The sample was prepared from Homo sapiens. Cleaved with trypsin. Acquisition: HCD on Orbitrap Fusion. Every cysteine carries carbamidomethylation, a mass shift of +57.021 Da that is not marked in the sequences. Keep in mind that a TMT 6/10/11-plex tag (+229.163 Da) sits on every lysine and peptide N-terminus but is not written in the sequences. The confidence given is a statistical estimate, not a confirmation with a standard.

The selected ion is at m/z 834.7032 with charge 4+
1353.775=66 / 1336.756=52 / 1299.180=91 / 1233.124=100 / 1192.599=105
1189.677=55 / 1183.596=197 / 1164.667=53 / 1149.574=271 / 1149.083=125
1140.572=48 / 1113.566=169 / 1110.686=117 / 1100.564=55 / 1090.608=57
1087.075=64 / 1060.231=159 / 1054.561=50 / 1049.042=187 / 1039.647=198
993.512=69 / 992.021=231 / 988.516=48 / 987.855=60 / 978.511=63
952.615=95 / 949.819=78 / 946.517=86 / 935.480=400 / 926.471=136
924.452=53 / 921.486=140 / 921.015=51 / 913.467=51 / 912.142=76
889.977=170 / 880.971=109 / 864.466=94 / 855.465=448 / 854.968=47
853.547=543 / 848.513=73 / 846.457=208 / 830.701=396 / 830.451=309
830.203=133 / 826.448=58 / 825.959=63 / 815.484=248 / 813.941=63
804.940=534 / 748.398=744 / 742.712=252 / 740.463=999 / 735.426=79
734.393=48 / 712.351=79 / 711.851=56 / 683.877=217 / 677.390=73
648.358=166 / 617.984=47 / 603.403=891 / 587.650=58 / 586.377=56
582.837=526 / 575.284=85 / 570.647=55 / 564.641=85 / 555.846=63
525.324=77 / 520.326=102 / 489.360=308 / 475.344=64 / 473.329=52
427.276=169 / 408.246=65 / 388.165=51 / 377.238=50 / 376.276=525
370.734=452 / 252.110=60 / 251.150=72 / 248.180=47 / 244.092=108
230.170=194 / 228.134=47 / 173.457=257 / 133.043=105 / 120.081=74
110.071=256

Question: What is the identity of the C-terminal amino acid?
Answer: K = lysine.

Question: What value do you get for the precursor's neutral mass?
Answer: Multiplying (m/z − 1.00728) by 4 gives a neutral mass of 3334.784 Da.

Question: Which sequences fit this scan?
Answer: FSKVEDMAELTCLNEASVLHNLK 0.99

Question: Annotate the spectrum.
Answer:
110.071 → imm H
120.081 → imm F
133.043 → imm C(cam)
228.134 → internal LN
230.170 → intact tag
244.092 → internal NE
251.150 → internal LH
252.110 → internal HN
370.734 → y4++
376.276 → y1
377.238 → b1
388.165 → internal CLN
427.276 → y5++
489.360 → y2
520.326 → y7++
525.324 → b5++
555.846 → y8++
582.837 → b6++
586.377 → y3-NH3
603.403 → y3
648.358 → b7++
677.390 → y10++
683.877 → b8++
740.463 → y4
748.398 → b9++
804.940 → b10++
813.941 → y12++
830.203 → precursor-H2O++++
830.451 → precursor-NH3++++
830.701 → precursor-NH3++++ M+1
846.457 → b11-H2O++
853.547 → y5
855.465 → b11++
864.466 → y13++
921.015 → y14++
926.471 → b12-H2O++
935.480 → b12++
949.819 → b21+++
952.615 → y6
992.021 → b13++
1039.647 → y7
1049.042 → b14++
1110.686 → y8
1113.566 → b15++
1140.572 → b16-NH3++
1149.083 → b16++
1164.667 → b6
1183.596 → b17-H2O++
1192.599 → b17++
1233.124 → b18-H2O++
1353.775 → y10

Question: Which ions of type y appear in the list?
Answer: y1, y2, y3, y4, y5, y6, y7, y8, y10, y12, y13 and y14.

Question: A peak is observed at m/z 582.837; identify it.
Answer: m/z 582.837 is b6++: the first 6 residues (FSKVED), charge 2+.